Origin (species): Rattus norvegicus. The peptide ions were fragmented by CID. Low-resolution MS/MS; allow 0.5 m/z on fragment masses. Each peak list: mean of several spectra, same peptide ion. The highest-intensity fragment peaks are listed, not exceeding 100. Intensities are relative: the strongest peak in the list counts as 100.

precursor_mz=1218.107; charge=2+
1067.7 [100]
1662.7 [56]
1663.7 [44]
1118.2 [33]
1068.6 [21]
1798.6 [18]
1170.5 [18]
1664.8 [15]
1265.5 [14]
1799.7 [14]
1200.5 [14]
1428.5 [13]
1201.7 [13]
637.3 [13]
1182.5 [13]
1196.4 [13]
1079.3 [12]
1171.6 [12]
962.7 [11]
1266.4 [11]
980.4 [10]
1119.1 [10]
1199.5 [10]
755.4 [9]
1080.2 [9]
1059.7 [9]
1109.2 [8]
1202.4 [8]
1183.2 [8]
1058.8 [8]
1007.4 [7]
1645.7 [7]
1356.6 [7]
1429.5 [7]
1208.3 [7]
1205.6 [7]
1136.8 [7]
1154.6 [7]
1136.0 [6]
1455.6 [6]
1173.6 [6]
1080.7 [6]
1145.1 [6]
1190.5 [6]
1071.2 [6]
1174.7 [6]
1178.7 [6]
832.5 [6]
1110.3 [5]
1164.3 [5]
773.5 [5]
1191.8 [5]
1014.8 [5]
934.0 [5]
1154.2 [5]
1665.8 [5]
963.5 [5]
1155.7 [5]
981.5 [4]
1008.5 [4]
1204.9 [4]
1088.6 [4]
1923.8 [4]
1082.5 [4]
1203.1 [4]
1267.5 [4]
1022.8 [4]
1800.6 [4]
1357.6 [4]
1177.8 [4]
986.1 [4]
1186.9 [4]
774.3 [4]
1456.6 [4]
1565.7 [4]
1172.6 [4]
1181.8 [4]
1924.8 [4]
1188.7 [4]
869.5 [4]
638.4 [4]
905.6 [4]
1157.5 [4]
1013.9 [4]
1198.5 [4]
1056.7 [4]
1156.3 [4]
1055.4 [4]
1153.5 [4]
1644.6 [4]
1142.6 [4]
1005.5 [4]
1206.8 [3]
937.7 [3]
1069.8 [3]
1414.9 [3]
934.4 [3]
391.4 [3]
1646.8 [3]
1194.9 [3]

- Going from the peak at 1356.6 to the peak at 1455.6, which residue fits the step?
  It works out to 99.0, which fits valine (V) (residue mass 99.1).

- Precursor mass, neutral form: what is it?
  The calculation (m/z − 1.00728) × 2 returns 2434.199 Da.

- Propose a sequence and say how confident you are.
  SITPLGGFPHYGEVNNDFVMLK - high

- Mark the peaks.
  y5 637.3; y8 980.4; y11 1265.5; y12 1428.5; y13 1565.7; y14 1662.7; y16^2+ 934.0; y17 1923.8; y17^2+ 962.7; y19^2+ 1067.7; y20^2+ 1118.2; b10 1007.4; b11 1170.5; b13 1356.6; b14 1455.6; b17 1798.6; y10-H2O 1190.5; y14-H2O 1644.6; y14-NH3 1645.7; y20-H2O^2+ 1109.2; b8-H2O 755.4; a12 1199.5; y9 or b20-H2O^2+ 1079.3; y5 iso1 638.4; y8 iso1 981.5; b10 iso1 1008.5; b11 iso1 1171.6; y11 iso1 1266.4; b13 iso1 1357.6; y12 iso1 1429.5; b14 iso1 1456.6; y14-NH3 iso1 1646.8; y14 iso1 1663.7; b17 iso1 1799.7; y17 iso1 1924.8